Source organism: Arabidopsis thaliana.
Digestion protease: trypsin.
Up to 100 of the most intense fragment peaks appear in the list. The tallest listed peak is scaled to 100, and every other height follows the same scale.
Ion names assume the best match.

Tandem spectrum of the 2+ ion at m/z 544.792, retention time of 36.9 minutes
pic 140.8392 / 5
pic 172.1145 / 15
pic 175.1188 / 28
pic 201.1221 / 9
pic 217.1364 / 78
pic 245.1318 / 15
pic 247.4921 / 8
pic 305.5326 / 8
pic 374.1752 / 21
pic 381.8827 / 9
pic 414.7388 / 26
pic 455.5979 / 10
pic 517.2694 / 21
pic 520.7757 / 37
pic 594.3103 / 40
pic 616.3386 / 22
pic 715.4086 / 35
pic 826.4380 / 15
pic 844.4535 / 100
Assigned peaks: 175.1188 y1 | 217.1364 a2 | 245.1318 b2 | 374.1752 b3 | 517.2694 y4 | 616.3386 y5 | 715.4086 y6 | 826.4380 y7-18 | 844.4535 y7
Peptide call: MIEVVLNDR - 99%
Modifications: none
Theoretical neutral mass: 1087.5696 Da
Backbone bonds with an ion: 5 of 8
Measured neutral mass: 1087.569 Da